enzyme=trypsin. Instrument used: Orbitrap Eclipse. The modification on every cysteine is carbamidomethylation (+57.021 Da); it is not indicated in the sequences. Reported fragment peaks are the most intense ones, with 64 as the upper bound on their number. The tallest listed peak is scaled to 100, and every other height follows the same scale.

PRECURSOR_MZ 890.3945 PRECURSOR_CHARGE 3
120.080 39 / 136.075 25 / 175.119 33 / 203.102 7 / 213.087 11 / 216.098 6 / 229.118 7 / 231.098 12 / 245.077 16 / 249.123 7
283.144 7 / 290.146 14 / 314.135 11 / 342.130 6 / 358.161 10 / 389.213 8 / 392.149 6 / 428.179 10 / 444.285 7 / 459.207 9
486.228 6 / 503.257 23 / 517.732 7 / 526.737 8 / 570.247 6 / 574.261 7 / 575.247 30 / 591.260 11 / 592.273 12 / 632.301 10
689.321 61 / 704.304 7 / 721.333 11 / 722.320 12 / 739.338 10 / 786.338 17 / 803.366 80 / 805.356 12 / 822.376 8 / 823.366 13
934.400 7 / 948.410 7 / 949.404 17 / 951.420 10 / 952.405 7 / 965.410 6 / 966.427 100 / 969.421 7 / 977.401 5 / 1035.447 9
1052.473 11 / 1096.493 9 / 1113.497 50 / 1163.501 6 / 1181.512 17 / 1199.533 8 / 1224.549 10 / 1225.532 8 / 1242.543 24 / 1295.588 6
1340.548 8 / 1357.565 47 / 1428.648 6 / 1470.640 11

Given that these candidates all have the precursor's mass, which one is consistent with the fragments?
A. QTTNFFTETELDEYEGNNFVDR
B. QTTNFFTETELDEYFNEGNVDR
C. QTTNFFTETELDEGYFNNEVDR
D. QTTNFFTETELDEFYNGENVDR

D
Counting the matched b and y ions gives 11 for A, 14 for B, 12 for C and 16 for D.

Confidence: 0.99
Peak assignments: imm(F) 120.080 | imm(Y) 136.075 | y1 175.119 | int TT 203.102 | b2-NH3 213.087 | int TN 216.098 | int LD 229.118 | int TE 231.098 | int DE 245.077 | int FT 249.123 | y2 290.146 | b3-NH3 314.135 | int ELD 358.161 | y3 389.213 | b4-NH3 428.179 | int TELD 459.207 | y4-NH3 486.228 | y4 503.257 | b5-H2O 574.261 | b5-NH3 575.247 | b5 592.273 | y5 632.301 | y6 689.321 | b6-H2O 721.333 | b6-NH3 722.320 | b6 739.338 | y7-NH3 786.338 | y7 803.366 | b7-H2O 822.376 | b7-NH3 823.366 | y8-H2O 948.410 | y8-NH3 949.404 | b8-H2O 951.420 | b8-NH3 952.405 | y8 966.427 | b8 969.421 | b9-H2O 1052.473 | y9 1113.497 | b10-H2O 1181.512 | b10 1199.533 | y10 1242.543 | b11-NH3 1295.588 | y11-NH3 1340.548 | y11 1357.565 | y12 1470.640